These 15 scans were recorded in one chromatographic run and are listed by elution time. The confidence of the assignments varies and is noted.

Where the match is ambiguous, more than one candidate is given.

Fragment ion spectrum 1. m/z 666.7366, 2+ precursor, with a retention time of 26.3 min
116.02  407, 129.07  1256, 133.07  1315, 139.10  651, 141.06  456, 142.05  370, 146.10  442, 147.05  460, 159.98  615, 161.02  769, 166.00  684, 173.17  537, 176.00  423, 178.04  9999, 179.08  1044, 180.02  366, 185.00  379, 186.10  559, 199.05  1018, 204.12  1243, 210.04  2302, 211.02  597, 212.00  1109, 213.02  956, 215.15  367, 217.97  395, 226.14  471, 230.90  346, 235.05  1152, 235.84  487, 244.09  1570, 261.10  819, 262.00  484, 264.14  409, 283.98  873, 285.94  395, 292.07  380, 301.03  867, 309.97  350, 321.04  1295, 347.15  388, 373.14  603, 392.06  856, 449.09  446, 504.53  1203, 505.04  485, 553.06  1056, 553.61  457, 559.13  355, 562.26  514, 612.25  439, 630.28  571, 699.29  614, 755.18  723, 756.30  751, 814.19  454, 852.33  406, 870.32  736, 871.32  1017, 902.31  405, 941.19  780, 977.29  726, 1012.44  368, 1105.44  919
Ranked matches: {"C[Carbamidomethyl]C[Carbamidomethyl]AADDKEGC[Carbamidomethyl]F": "probable, 90%"}
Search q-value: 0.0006; Measured neutral mass: 1331.459 Da
Interpreted peaks: 133.07 = a1; 166.00 = y1; 321.04 = b2; 392.06 = b3; 755.18 = y6; 852.33 = y7-18; 870.32 = y7; 941.19 = y8; 1012.44 = y9

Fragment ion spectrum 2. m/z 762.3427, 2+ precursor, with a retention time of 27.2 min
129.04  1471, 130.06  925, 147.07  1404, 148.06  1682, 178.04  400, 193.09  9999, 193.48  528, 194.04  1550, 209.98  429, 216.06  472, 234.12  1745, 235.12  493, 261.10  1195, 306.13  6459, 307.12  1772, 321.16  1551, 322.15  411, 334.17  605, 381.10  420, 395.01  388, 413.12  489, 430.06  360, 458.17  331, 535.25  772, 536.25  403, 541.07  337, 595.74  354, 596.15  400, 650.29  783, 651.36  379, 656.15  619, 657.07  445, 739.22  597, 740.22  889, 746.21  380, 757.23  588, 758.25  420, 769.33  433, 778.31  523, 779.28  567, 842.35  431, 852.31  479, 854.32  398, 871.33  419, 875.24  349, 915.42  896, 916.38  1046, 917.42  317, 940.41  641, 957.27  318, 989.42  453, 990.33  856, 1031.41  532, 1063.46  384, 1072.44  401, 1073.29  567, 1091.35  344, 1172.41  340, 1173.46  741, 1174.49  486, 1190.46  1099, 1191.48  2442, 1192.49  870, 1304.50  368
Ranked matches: {"[Carbamidomethyl]-YIC[Carbamidomethyl]DHQDTLSSK": "favoured, 70%"}
Measured neutral mass: 1522.671 Da
Interpreted peaks: 129.04 = y1-18; 147.07 = y1; 193.09 = a1; 216.06 = y2-18; 234.12 = y2; 306.13 = a2; 321.16 = y3; 334.17 = b2; 458.17 = y8^2; 535.25 = y5; 595.74 = y10^2; 650.29 = y6; 651.36 = y6 isotope; 746.21 = b5; 778.31 = y7; 915.42 = y8; 989.42 = b7; 1072.44 = b8-18; 1073.29 = b8-17; 1172.41 = y10-18; 1173.46 = y10-17; 1174.49 = y10-17 isotope; 1190.46 = y10

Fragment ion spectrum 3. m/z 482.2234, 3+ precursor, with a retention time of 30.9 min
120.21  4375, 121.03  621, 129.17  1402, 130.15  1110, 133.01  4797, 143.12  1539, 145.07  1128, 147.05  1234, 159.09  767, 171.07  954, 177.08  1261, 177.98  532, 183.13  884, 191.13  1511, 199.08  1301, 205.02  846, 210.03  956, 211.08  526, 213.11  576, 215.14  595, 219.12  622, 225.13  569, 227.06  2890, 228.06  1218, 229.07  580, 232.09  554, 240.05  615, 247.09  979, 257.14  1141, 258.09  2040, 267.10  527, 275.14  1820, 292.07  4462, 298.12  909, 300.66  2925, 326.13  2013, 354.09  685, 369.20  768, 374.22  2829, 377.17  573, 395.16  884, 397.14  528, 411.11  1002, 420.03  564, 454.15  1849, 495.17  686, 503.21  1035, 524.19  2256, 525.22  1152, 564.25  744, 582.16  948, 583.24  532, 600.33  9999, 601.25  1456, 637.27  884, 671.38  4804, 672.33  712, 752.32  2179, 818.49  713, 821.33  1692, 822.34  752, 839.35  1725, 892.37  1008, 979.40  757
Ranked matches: {"[Carbamidomethyl]-ISHELDSASSEVN": "favoured, 80%"}
Measured neutral mass: 1443.648 Da
Interpreted peaks: 133.01 = y1; 143.12 = a1; 171.07 = b1; 215.14 = y2-17; 232.09 = y2; 240.05 = b2-18; 258.09 = b2; 395.16 = b3; 411.11 = b7-18^2; 524.19 = b4; 637.27 = b5; 752.32 = b6; 821.33 = b7-18; 822.34 = b7-18 isotope; 839.35 = b7; 892.37 = b8-18; 979.40 = b9-18

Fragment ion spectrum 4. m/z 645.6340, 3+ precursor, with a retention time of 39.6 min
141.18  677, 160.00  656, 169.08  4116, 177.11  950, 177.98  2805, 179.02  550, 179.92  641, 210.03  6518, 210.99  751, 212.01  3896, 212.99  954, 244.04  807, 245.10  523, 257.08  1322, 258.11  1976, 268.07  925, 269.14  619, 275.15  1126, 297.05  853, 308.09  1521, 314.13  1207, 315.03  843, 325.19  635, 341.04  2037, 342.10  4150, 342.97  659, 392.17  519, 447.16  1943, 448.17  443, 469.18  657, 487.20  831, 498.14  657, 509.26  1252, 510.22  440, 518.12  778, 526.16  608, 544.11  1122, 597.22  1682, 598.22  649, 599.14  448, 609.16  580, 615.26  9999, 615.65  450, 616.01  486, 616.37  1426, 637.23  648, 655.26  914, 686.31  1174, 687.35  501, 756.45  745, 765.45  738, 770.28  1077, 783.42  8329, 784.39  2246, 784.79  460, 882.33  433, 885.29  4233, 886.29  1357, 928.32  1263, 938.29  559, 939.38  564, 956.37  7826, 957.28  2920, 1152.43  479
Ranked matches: {"FH[Carbamidomethyl]PDTDDAPVPAPAGDQK": "outside chance, 35%", "[Carbamidomethyl]-FHPDTDDAPVPAPAGDQK": "outside chance, 35%"}
Measured neutral mass: 1933.880 Da
Interpreted peaks (first sequence): 257.08 = y2-18; 258.11 = y2-17; 275.15 = y2; 308.09 = y6^2; 314.13 = a2; 342.10 = b2; 392.17 = y8^2; 447.16 = y4; 448.17 = y4 isotope; 597.22 = y6-18; 615.26 = y6; 637.23 = b5-18; 655.26 = b5; 686.31 = y7; 687.35 = y7 isotope; 765.45 = y8-18; 770.28 = b6; 783.42 = y8; 784.39 = y8 isotope; 882.33 = y9; 885.29 = b7; 886.29 = b7 isotope; 928.32 = a8; 938.29 = b8-18; 956.37 = b8; 957.28 = b8 isotope; 1152.43 = b10

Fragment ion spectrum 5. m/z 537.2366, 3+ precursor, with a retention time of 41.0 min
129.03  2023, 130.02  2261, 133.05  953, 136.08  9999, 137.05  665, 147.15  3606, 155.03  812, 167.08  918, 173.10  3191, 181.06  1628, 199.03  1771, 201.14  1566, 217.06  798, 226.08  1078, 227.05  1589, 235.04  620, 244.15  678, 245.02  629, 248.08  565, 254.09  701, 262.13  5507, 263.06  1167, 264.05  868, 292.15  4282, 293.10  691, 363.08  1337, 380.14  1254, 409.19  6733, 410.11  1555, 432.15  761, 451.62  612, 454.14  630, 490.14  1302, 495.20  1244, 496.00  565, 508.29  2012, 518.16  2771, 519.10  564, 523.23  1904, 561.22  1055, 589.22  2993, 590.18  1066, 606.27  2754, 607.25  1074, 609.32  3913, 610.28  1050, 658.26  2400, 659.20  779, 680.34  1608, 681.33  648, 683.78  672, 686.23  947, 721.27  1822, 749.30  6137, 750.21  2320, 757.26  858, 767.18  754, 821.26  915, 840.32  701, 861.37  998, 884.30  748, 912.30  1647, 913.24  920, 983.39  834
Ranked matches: {"[Carbamidomethyl]-EDPHAC[Carbamidomethyl]YATVFDK": "uncertain, 40%", "E[Carbamidomethyl]DPHAC[Carbamidomethyl]YATVFDK": "outside chance, 15%", "EDPH[Carbamidomethyl]AC[Carbamidomethyl]YATVFDK": "outside chance, 15%"}
Measured neutral mass: 1608.688 Da
Interpreted peaks (first sequence): 136.08 = Imm-Y; 147.15 = y1; 244.15 = y2-18; 262.13 = y2; 409.19 = y3; 410.11 = y3 isotope; 508.29 = y4; 518.16 = b4-18; 519.10 = b4-18 isotope; 589.22 = b5-18; 590.18 = b5-18 isotope; 606.27 = y10^2; 609.32 = y5; 610.28 = y5 isotope; 680.34 = y6; 681.33 = y6 isotope; 749.30 = b6-18; 750.21 = b6-18 isotope; 767.18 = b6; 912.30 = b7-18; 913.24 = b7-18 isotope; 983.39 = b8-18

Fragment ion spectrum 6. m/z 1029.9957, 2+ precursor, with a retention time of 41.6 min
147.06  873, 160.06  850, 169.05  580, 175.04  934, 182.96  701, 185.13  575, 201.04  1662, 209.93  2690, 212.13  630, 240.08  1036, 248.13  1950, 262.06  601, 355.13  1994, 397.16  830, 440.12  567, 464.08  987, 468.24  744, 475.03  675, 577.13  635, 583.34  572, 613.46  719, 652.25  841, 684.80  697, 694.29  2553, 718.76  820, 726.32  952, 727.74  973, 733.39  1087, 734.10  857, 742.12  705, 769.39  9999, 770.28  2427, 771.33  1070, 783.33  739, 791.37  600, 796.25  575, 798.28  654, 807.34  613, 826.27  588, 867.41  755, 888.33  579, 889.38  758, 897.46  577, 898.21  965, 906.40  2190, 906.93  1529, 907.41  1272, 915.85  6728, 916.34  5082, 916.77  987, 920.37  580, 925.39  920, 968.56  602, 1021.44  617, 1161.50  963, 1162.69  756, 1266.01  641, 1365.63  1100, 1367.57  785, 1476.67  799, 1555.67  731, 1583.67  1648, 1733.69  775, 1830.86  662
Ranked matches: {"EVPAADLSDRVPDTESETK": "secure, 99%"}
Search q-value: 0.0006; Measured neutral mass: 2057.977 Da
Interpreted peaks: 147.06 = y1; 201.04 = a2; 212.13 = b2-17; 248.13 = y2; 397.16 = b4; 440.12 = a5; 464.08 = y4; 468.24 = b5; 583.34 = b6; 694.29 = y6; 734.10 = b14^2; 783.33 = b8; 791.37 = y7-18; 796.25 = y14^2; 867.41 = y16^2; 888.33 = y8-18; 889.38 = y8-17; 906.40 = y8; 915.85 = y17^2; 1161.50 = y10; 1162.69 = y10 isotope; 1365.63 = b13; 1476.67 = y13; 1733.69 = y16; 1830.86 = y17

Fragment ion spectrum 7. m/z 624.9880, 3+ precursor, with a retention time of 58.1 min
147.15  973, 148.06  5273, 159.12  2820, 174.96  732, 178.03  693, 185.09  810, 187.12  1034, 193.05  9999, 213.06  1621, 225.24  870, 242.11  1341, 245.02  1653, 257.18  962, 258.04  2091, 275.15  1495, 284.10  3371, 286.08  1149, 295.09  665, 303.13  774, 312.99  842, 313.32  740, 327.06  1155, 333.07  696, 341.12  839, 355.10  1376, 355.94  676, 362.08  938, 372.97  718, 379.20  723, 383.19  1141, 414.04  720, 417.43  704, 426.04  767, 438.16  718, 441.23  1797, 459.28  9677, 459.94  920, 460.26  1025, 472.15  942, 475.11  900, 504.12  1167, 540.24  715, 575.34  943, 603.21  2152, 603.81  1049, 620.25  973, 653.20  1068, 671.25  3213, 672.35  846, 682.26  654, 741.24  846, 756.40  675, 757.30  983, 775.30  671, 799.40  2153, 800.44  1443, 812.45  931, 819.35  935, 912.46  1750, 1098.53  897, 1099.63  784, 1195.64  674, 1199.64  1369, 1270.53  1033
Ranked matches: {"[Carbamidomethyl]-YPDAVATWLKPDPSQK": "favoured, 70%"}
Measured neutral mass: 1871.942 Da
Interpreted peaks: 147.15 = y1; 159.12 = Imm-W; 193.05 = a1; 257.18 = y2-18; 258.04 = y2-17; 275.15 = y2; 362.08 = y3; 441.23 = y4-18; 459.28 = y4; 472.15 = b8-18^2; 504.12 = b4; 603.21 = b5; 653.20 = y6-18; 671.25 = y6; 672.35 = y6 isotope; 756.40 = b13^2; 757.30 = b7-18; 775.30 = b7; 799.40 = y7; 800.44 = y7 isotope; 912.46 = y8; 1098.53 = y9; 1099.63 = y9 isotope; 1199.64 = y10; 1270.53 = y11

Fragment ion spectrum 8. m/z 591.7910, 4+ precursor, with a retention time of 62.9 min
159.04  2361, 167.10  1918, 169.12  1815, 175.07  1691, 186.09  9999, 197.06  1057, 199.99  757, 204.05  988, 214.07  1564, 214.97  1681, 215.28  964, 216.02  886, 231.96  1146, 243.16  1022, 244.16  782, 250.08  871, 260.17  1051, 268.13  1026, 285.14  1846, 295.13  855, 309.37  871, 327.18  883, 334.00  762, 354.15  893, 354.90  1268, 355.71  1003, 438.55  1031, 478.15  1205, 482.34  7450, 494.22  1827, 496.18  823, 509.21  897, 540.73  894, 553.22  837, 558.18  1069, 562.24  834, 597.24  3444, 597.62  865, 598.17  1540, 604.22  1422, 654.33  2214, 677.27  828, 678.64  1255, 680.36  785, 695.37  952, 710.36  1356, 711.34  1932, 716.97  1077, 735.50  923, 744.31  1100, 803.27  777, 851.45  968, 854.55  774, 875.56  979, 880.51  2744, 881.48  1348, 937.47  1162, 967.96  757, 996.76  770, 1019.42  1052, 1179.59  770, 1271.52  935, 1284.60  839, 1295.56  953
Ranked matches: {"NVAC[Carbamidomethyl]WFVH[Carbamidomethyl]NNGQGLIDGIHR": "favoured, 65%"}
Measured neutral mass: 2363.135 Da
Interpreted peaks: 159.04 = Imm-W; 175.07 = y1; 186.09 = a2; 197.06 = b2-17; 214.07 = b2; 268.13 = b3-17; 285.14 = b3; 295.13 = y2-17; 482.34 = y4; 597.24 = y5; 678.64 = b11^2; 710.36 = y6; 735.50 = y13-18^2; 744.31 = y13^2; 875.56 = b15-18^2; 880.51 = y8; 881.48 = y8 isotope; 1179.59 = y11

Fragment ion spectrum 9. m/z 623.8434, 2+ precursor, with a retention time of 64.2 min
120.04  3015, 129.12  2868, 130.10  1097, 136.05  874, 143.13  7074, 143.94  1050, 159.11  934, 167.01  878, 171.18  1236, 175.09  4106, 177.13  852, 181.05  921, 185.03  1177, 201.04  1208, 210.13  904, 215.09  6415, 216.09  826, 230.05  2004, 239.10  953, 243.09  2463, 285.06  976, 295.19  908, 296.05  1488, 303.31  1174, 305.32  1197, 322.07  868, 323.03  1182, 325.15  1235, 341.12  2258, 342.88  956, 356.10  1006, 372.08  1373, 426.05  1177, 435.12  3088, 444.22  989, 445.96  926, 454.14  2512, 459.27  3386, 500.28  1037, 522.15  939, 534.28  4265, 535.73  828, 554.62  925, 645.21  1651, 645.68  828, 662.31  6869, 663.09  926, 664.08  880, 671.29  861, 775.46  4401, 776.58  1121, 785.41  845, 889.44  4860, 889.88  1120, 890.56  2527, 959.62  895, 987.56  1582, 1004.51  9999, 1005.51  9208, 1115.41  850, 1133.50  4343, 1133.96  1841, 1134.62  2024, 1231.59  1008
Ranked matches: {"IEN[Deamidated]NLQVLFR": "favoured, 70%", "IENN[Deamidated]LQVLFR": "outside chance, 30%"}
Measured neutral mass: 1245.672 Da
Interpreted peaks (first sequence): 120.04 = Imm-F; 175.09 = y1; 215.09 = a2; 243.09 = b2; 322.07 = y2; 341.12 = b3-17; 435.12 = y3; 444.22 = a4; 454.14 = b4-18; 534.28 = y4; 662.31 = y5; 775.46 = y6; 776.58 = y6 isotope; 889.44 = y7; 1004.51 = y8; 1133.50 = y9

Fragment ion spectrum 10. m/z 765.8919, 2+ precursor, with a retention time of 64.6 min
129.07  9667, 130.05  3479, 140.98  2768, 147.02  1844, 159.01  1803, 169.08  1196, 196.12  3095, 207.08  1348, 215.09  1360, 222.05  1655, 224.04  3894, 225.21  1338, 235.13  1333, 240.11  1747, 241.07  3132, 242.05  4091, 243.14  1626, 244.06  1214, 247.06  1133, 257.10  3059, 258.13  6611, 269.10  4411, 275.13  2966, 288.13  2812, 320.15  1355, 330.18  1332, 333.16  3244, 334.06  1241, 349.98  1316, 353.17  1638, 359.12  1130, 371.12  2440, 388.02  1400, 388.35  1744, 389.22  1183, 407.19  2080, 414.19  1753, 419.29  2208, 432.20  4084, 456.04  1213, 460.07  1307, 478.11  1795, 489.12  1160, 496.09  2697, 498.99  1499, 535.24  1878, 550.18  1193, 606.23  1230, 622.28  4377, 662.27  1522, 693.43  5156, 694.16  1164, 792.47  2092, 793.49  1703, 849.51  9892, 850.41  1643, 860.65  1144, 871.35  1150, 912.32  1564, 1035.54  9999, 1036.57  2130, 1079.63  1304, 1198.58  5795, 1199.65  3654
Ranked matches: {"[Carbamidomethyl]-M[Oxidation]KYWGVASFLQK": "favoured, 70%", "M[Oxidation]K[Carbamidomethyl]YWGVASFLQK": "outside chance, 5%"}
Measured neutral mass: 1529.769 Da
Interpreted peaks (first sequence): 129.07 = y1-18; 147.02 = y1; 159.01 = Imm-W; 257.10 = y2-18; 258.13 = y2-17; 275.13 = y2; 333.16 = b2; 388.35 = y3; 478.11 = b3-18; 496.09 = b3; 535.24 = y4; 622.28 = y5; 693.43 = y6; 792.47 = y7; 849.51 = y8; 850.41 = y8 isotope; 1035.54 = y9; 1036.57 = y9 isotope; 1198.58 = y10; 1199.65 = y10 isotope

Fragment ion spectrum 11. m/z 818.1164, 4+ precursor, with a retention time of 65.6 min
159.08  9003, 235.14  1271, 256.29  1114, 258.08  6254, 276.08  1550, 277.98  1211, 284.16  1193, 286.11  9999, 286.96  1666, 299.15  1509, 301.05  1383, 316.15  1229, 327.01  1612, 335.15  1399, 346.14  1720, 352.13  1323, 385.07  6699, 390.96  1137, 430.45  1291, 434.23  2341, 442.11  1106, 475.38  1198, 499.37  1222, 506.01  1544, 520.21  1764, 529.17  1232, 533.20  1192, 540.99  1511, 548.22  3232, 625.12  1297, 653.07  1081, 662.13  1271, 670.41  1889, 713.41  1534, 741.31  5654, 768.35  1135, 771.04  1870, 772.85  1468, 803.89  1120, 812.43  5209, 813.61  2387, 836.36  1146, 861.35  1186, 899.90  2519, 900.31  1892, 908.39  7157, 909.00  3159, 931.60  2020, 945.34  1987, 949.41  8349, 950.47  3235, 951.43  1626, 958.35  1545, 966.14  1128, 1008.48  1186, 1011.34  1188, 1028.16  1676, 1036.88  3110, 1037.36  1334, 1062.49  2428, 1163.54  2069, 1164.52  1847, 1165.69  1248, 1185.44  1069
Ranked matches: {"[Carbamidomethyl]-VEVYYDGQWGTVC[Carbamidomethyl]DDDFTIHAAHVVC[Carbamidomethyl]R": "favoured, 70%"}
Measured neutral mass: 3268.436 Da
Interpreted peaks: 159.08 = Imm-W; 258.08 = a2; 286.11 = b2; 335.15 = y2; 385.07 = b3; 434.23 = y3; 475.38 = y8^2; 520.21 = a4; 533.20 = y4; 548.22 = b4; 670.41 = y5; 713.41 = y12^2; 741.31 = y6; 771.04 = y13^2; 812.43 = y7; 813.61 = y7 isotope; 908.39 = y15^2; 949.41 = y8; 950.47 = y8 isotope; 958.35 = y16^2; 1008.48 = y17^2; 1011.34 = b8; 1036.88 = y18^2; 1062.49 = y9; 1163.54 = y10; 1164.52 = y10 isotope

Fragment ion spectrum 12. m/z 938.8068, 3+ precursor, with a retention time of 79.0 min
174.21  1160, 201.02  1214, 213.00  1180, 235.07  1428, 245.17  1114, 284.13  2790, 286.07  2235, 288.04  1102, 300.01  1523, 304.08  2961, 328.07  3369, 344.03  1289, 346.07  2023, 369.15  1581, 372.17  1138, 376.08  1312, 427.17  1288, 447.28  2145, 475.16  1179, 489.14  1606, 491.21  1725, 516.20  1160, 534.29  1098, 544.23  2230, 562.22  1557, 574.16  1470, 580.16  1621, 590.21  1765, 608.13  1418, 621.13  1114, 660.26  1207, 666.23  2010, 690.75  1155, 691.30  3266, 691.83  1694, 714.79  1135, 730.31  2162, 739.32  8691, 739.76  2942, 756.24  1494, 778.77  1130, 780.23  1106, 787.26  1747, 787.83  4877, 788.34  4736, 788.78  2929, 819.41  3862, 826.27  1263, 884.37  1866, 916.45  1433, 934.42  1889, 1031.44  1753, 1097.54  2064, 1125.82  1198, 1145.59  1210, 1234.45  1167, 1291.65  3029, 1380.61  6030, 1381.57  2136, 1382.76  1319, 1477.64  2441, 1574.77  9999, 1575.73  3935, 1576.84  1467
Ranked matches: {"FSSLVVDETYVPPPFSDDKFIFHK": "probable, 90%"}
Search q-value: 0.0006; Measured neutral mass: 2813.399 Da
Interpreted peaks: 235.07 = b2; 284.13 = y2; 304.08 = b3-18; 346.07 = y5^2; 516.20 = b5-18; 534.29 = b5; 544.23 = y4; 660.26 = b12-18^2; 690.75 = y11^2; 691.30 = y5; 730.31 = b7-18 or y12-18^2; 739.32 = y12^2; 778.77 = y13-18^2; 787.83 = y13^2; 819.41 = y6; 916.45 = y7-18; 934.42 = y7; 1031.44 = y8-18; 1380.61 = y11; 1381.57 = y11 isotope; 1477.64 = y12; 1574.77 = y13; 1575.73 = y13 isotope

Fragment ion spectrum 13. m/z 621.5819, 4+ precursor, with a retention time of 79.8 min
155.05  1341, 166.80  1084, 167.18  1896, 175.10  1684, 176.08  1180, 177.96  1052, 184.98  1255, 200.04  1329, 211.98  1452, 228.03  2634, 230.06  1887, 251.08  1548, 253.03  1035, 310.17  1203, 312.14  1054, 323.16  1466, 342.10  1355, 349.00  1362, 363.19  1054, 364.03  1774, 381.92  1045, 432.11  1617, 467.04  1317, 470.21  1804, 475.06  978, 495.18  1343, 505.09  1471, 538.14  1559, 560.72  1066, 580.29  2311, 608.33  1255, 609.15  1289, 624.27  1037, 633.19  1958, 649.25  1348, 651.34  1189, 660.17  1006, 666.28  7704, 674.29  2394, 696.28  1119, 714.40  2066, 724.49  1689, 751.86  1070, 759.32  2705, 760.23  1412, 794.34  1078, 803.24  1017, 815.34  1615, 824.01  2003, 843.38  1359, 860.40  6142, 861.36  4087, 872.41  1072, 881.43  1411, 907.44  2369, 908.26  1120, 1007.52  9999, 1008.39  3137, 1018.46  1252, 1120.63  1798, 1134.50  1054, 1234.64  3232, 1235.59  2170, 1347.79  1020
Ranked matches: {"TKLEDHLEGIINIFH[Carbamidomethyl]QYSIR": "favoured, 75%"}
Measured neutral mass: 2482.298 Da
Interpreted peaks: 175.10 = y1; 230.06 = b2; 538.14 = y4; 633.19 = y15^3; 666.28 = y5; 674.29 = y10^2; 724.49 = b6; 759.32 = y12^2; 824.01 = y13^2; 843.38 = y6-17; 860.40 = y6; 861.36 = y6 isotope; 1007.52 = y7; 1008.39 = y7 isotope; 1120.63 = y8; 1234.64 = y9; 1235.59 = y9 isotope; 1347.79 = y10

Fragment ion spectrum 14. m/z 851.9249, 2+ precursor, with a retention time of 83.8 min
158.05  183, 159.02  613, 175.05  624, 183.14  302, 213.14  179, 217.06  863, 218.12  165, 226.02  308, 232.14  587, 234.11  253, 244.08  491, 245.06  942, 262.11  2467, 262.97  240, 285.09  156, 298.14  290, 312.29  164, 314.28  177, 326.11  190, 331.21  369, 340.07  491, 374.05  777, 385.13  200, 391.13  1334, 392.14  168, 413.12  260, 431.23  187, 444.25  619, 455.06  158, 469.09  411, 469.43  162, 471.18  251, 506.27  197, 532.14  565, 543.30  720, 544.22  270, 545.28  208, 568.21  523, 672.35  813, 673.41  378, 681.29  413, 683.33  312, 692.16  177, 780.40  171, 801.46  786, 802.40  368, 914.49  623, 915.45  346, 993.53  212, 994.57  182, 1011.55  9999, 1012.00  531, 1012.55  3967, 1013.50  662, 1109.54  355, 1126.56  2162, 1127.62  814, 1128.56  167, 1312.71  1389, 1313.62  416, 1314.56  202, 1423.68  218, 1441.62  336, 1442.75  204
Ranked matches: {"FNEWDPLEEVIVGR": "secure, 99%"}
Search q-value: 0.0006; Measured neutral mass: 1701.835 Da
Interpreted peaks: 159.02 = Imm-W; 175.05 = y1; 232.14 = y2; 234.11 = a2; 244.08 = b2-18; 245.06 = b2-17; 262.11 = b2; 331.21 = y3; 374.05 = b3-17; 391.13 = b3; 392.14 = b3 isotope; 444.25 = y4; 543.30 = y5; 544.22 = y5 isotope; 672.35 = y6; 673.41 = y6 isotope; 801.46 = y7; 802.40 = y7 isotope; 914.49 = y8; 915.45 = y8 isotope; 993.53 = y9-18; 1011.55 = y9; 1109.54 = y10-17; 1126.56 = y10; 1127.62 = y10 isotope; 1312.71 = y11; 1313.62 = y11 isotope; 1423.68 = y12-18; 1441.62 = y12; 1442.75 = y12 isotope

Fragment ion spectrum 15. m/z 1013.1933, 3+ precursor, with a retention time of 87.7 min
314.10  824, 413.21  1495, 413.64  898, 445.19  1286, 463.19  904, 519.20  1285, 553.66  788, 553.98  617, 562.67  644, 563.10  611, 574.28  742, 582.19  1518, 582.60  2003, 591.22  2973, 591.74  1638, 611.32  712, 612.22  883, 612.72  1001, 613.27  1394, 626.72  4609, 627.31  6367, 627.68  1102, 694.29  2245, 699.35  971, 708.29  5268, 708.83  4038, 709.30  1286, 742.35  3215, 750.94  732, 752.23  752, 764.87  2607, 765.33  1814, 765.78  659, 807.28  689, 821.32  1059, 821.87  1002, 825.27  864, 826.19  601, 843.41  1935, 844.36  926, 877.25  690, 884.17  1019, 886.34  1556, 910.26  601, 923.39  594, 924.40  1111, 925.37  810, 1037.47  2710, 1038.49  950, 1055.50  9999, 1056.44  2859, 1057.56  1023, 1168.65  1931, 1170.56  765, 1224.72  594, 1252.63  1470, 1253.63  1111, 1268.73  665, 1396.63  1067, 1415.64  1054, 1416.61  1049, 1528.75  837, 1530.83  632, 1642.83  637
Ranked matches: {"[Carbamidomethyl]-HRDFPDVLSGAYIIEVIPDTPAEAGGLK": "uncertain, 45%", "[Carbamidomethyl]-HRDFPDVISGAYIIEVIPDTPAEAGGLK": "outside chance, 15%", "H[Carbamidomethyl]RDFPDVLSGAYIIEVIPDTPAEAGGLK": "outside chance, 10%"}
Measured neutral mass: 3036.558 Da
Interpreted peaks (first sequence): 413.21 = b6^2; 445.19 = y5; 463.19 = b7^2; 519.20 = b8^2; 562.67 = b9^2; 574.28 = y6; 591.74 = b10^2; 613.27 = b4; 626.72 = b11^2; 694.29 = b18^3; 699.35 = y14^2 or b12-18^2; 708.29 = b12^2; 742.35 = y8; 764.87 = b13^2; 807.28 = b6-18; 821.32 = b14^2; 825.27 = b6; 843.41 = y9; 844.36 = y9 isotope; 886.34 = b15^2; 924.40 = b7; 925.37 = b7 isotope; 1037.47 = b8; 1055.50 = y11; 1056.44 = y11 isotope; 1168.65 = y12; 1252.63 = b11; 1253.63 = b11 isotope; 1396.63 = y14; 1415.64 = b12; 1416.61 = b12 isotope; 1528.75 = b13

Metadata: Proteolytic enzyme: trypsin. Fragmentation by HCD. Fragment tolerance: 0.5 m/z.